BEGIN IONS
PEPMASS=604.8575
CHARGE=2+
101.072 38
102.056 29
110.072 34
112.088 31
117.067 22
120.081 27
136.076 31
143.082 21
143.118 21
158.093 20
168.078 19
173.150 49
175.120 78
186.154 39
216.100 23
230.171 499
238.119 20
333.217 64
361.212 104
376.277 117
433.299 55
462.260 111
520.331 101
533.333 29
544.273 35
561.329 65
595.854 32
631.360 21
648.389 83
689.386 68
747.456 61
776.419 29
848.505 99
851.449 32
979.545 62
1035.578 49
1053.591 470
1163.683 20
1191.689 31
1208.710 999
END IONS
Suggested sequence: [+229.1629]-MTVQSGK[+229.1629] - 0.99
Modified residues: a TMT 6/10/11-plex tag on the N-terminus and a TMT 6/10/11-plex tag on K7
Calculated monoisotopic mass: 1207.7000 Da
Cleavages seen: 6 of 6
Protein match: Beta sliding clamp (dnaN, Q0KFR7)
Observed mass: 1207.700 Da
Order not shown by the fragments: none
Explained peaks: p at 1208.710, whole tag at 230.171, y1 at 376.277, b2 at 462.260, b1 at 361.212, y3 at 520.331, y6 at 848.505, y4 at 648.389, b4 at 689.386, b3 at 561.329, a1 at 333.217, y5 at 747.456, y2 at 433.299, imm(Q) at 101.072, p-H2O^2+ at 595.854, a3 at 533.333, b5 at 776.419, y4-NH3 at 631.360

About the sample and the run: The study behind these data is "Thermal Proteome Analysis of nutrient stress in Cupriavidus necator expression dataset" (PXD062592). The sample is from Cupriavidus necator H16. Cells lysed in urea or heated over a 30–100 °C gradient then lysed; tryptic digestion, TMT-10plex labelling for thermal profiling; nano-LC C18, 300 min gradient; Q Exactive positive mode, top-12 DDA HCD; MaxQuant search. Recorded for this sample: strain: H16; material: cells. The enzyme used for digestion was trypsin. Measurements were performed with Q Exactive as the instrument. Multiply charged fragments may be listed at their singly charged m/z, since the data were charge-deconvoluted.